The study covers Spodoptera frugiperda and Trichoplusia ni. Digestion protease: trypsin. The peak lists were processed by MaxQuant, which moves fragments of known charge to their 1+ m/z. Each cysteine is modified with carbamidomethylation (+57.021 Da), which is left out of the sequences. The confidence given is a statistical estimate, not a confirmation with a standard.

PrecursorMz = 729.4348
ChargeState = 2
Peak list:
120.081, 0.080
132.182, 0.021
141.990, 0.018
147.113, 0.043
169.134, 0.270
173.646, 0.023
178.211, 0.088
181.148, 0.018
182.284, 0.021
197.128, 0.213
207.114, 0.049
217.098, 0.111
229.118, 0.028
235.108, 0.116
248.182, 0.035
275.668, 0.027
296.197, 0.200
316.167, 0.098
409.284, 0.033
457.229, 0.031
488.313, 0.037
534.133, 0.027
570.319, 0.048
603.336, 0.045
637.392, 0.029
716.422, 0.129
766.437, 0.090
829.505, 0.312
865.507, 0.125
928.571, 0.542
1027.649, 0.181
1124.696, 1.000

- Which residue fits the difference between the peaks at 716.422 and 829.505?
  They sit 113.083 apart, and that matches leucine or isoleucine (L/I) (residue mass 113.084).

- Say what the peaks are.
  y1 +K (147.113); y4 +EVL (488.313); y5 +D (603.336); y6 +L (716.422); y7 +L (829.505); y8 +V (928.571); y9 +V (1027.649); y10 +P (1124.696); b2 +FS (235.108); b2-H2O (217.098); b3-H2O (316.167); a2 (207.114); internal VP-CO (169.134); internal VP (197.128); internal LD (229.118); internal VPV (296.197); internal PVVL (409.284); internal LDEV (457.229); internal PVVLLD (637.392); imm. F (120.081)

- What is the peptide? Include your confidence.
  FSVPVVLLDEVLK
Certainty: near certain
Alternative assignments: none in contention

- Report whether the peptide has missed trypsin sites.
  Zero.

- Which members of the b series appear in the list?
  b2.

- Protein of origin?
  Calcium-transporting ATPase (LOC118266866, A0A9R0D0Q2, Spodoptera frugiperda), residues 973 to 985; number of other genes with the same peptide: 2.